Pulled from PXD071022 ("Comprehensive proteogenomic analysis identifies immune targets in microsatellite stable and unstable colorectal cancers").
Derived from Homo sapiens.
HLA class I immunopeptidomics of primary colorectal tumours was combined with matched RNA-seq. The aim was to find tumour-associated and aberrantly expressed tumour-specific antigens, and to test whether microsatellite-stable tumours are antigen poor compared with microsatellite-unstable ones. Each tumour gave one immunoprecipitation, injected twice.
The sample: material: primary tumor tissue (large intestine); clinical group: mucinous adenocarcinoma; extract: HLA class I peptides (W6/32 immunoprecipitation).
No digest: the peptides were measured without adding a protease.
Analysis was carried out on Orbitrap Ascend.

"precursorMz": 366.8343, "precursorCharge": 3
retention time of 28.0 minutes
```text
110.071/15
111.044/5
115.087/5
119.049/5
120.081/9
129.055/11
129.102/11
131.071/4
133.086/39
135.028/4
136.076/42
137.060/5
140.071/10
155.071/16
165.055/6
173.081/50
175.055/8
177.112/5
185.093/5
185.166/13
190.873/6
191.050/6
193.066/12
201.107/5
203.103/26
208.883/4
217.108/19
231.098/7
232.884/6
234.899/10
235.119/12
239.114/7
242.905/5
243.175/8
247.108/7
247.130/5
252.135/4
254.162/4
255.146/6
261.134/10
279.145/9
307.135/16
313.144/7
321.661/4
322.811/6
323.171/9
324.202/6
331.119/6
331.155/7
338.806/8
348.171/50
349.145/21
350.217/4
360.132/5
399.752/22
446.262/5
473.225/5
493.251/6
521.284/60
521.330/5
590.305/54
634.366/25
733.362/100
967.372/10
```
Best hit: TEYDPHTHV 95%
Mods: none
Formula: C48H67N13O17
Monoisotopic mass: 1097.4778 Da
Precursor error: +3.0 ppm
From protein: Protein patched homolog 1 (PTCH1, Q13635)
Residues: 666-674
Protein's organism: Homo sapiens
Annotation: immonium H at 110.07, immonium Y at 136.08, a2 at 203.10, b2 at 231.10, y4^2+ at 247.13, y2 at 255.15, y4 at 493.25, y5 at 590.31